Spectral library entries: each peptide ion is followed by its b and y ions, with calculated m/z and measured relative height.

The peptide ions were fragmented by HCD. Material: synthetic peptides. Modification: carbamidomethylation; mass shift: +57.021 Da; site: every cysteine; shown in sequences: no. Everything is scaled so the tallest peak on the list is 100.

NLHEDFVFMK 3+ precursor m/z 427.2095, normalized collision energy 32
147.11 81 y1
213.11 13 y3^2+
278.15 60 y2
365.19 10 b3
425.22 100 y3
494.24 7 b4
524.29 28 y4
526.75 12 y8^2+
609.26 32 b5
756.33 19 b6
915.43 14 y7

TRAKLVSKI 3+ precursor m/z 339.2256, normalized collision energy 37
132.10 17 y1
165.10 2 b3^2+
229.15 2 b4^2+
258.16 56 b2
260.20 38 y2
285.69 18 b5^2+
329.19 18 b3
335.22 2 b6^2+
347.23 40 y3
446.30 10 y4
457.29 100 b4
570.37 24 b5
669.44 5 b6
756.47 2 b7

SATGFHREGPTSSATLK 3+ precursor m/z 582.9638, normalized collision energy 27
147.11 35 y1
159.08 33 b2
260.12 9 b3
260.20 9 y2
402.73 7 y8^2+
464.21 6 b5
472.22 11 b9^2+
573.81 22 y11^2+
606.35 8 y6
642.34 42 y12^2+
658.30 5 b13^2+
715.87 23 y13^2+
744.38 73 y14^2+
794.91 100 y15^2+
800.89 11 b16^2+
990.51 5 y10

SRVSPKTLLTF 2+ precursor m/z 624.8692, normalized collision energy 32
166.09 37 y1
244.14 12 b2
264.15 2 b5^2+
267.13 100 y2
328.20 6 b6^2+
343.21 9 b3
378.72 32 b7^2+
380.22 8 y3
430.24 61 b4
435.26 61 b8^2+
491.81 36 b9^2+
527.29 3 b5
542.33 31 b10^2+
594.35 2 y5
655.39 92 b6
756.44 39 b7
819.50 3 y7
869.52 64 b8
982.60 54 b9

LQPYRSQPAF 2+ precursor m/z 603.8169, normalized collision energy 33
166.09 3 y1
237.12 1 y2
242.15 16 b2
334.18 6 y3
437.23 1 b7^2+
483.25 5 y8^2+
485.76 1 b8^2+
521.28 1 b9^2+
658.37 1 b5
705.37 1 y6
745.40 1 b6
868.43 3 y7
873.46 6 b7
965.48 100 y8
1041.55 1 b9
1093.54 1 y9

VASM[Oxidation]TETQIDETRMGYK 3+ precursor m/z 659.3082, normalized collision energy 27
147.11 3 y1
171.11 26 b2
258.14 8 b3
310.18 1 y2
442.72 1 y7^2+
498.24 1 y4
500.23 1 y8^2+
556.77 2 y9^2+
620.80 1 y10^2+
635.27 1 b6
671.33 6 y11^2+
735.85 7 y12^2+
755.39 1 y6
786.37 23 y13^2+
859.89 17 y14^2+
884.43 2 y7
903.41 100 y15^2+
938.92 35 y16^2+
999.46 2 y8
1112.54 1 y9

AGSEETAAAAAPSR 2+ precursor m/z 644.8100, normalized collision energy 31
129.07 18 b2
175.12 23 y1
216.10 46 b3
345.14 14 b4
359.20 48 y3
430.24 50 y4
474.18 9 b5
501.28 58 y5
572.32 78 y6
575.23 6 b6
643.35 100 y7
646.27 14 b7
714.39 70 y8
717.30 11 b8
815.44 76 y9
944.48 50 y10

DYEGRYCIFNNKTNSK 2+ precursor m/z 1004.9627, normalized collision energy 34
147.11 53 y1
234.14 55 y2
279.10 20 b2
348.19 54 y3
449.24 100 y4
577.33 32 y5
621.26 29 b5
691.37 26 y6
831.37 41 b13^2+
947.45 62 y15^2+
1057.44 66 b8
1204.51 54 b9

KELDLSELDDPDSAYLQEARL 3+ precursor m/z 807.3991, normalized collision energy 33
132.10 11 y1
258.14 5 b2
288.20 22 y2
308.67 4 y5^2+
359.24 40 y3
365.22 5 y6^2+
371.23 11 b3
446.75 4 y7^2+
486.26 19 b4
488.28 45 y4
599.34 37 b5
616.34 100 y5
628.31 3 b11^2+
631.82 13 y11^2+
685.82 4 b12^2+
686.37 12 b6
729.43 84 y6
815.41 28 b7
892.49 77 y7
928.50 10 b8
963.53 23 y8
1025.48 4 y18^2+
1043.53 15 b9
1050.56 24 y9
1158.55 50 b10
1165.58 14 y10
1262.64 15 y11
1528.70 4 b14